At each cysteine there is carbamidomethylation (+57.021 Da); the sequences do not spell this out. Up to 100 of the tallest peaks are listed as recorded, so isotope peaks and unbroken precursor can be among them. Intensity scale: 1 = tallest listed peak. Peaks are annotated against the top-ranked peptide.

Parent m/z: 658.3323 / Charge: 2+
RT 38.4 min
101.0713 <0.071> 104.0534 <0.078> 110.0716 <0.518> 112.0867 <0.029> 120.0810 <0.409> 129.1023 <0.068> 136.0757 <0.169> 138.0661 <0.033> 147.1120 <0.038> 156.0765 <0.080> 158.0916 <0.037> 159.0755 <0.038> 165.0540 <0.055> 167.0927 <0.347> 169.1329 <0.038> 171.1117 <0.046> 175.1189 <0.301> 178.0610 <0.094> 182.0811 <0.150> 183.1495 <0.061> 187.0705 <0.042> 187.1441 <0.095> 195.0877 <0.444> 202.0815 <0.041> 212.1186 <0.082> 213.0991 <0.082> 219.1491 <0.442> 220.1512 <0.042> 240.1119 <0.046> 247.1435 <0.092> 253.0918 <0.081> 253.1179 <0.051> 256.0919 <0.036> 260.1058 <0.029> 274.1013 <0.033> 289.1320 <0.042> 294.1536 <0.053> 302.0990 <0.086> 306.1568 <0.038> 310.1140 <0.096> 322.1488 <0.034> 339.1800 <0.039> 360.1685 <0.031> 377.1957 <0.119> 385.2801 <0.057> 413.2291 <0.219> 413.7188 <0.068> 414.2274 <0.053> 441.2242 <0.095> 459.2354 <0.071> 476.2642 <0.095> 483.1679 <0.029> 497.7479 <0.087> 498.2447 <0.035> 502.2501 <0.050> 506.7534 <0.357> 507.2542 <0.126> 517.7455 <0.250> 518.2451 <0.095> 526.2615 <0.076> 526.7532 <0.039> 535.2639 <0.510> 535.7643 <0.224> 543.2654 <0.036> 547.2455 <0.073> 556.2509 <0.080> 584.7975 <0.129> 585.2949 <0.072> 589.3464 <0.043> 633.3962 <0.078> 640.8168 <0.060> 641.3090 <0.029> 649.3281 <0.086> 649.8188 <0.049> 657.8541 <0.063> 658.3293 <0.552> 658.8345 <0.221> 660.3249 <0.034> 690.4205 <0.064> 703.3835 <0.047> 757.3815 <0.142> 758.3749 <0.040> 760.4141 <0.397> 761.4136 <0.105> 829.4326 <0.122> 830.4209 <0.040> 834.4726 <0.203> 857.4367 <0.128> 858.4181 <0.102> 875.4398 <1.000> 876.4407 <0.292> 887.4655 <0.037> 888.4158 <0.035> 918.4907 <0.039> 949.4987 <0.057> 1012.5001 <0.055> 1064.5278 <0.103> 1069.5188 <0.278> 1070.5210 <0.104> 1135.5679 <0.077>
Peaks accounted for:
y8 875.4398
p^2 658.3293
immonium H 110.0716
y10^2 535.2639
internal-GH 195.0877
a2 219.1491
immonium F 120.0810
y7 760.4141
y9^2 506.7534
internal-GH-CO 167.0927
y1 175.1189
y8 isotope 876.4407
y10 1069.5188
y10^2 isotope 535.7643
p^2 isotope 658.8345
a4 413.2291
y11^2 584.7975
y8-H2O 857.4367
y9^2 isotope 507.2542
y3 377.1957
y7 isotope 761.4136
y10 isotope 1070.5210
y8-NH3 858.4181
internal-GHD 310.1140
y4 476.2642
b4 441.2242
b2 247.1435
y9-H2O^2 497.7479
p-H2O^2 649.3281
internal-HD 253.0918
b5 556.2509
immonium M 104.0534
y10-H2O^2 526.2615
y11^2 isotope 585.2949
y4-NH3 459.2354
y9 1012.5001
internal-VGH 294.1536
p-NH3^2 649.8188
internal-VA 171.1117
y5 589.3464
y2-NH3 289.1320
a2 isotope 220.1512
y10-NH3^2 526.7532
y2 306.1568
y1-NH3 158.0916
y9-H2O^2 isotope 498.2447
y3-NH3 360.1685
immonium R-NH3 112.0867
Potential peptides:
- FVGHDGNIVAMR, 99%
Molecular formula: C57H90N18O16S; Error: -0.2 ppm; Intensity explained: 71%; Bond coverage: 10 of 11; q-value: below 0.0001; Source protein: Transketolase (tkt, Q1CVV7); Measured neutral mass: 1314.650 Da

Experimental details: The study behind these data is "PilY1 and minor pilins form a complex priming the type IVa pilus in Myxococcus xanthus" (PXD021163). Species: Myxococcus xanthus DK 1622. Recorded for this sample: strain: DK1622 derivative. Proteins were proteolysed with trypsin. These spectra were measured on Q Exactive.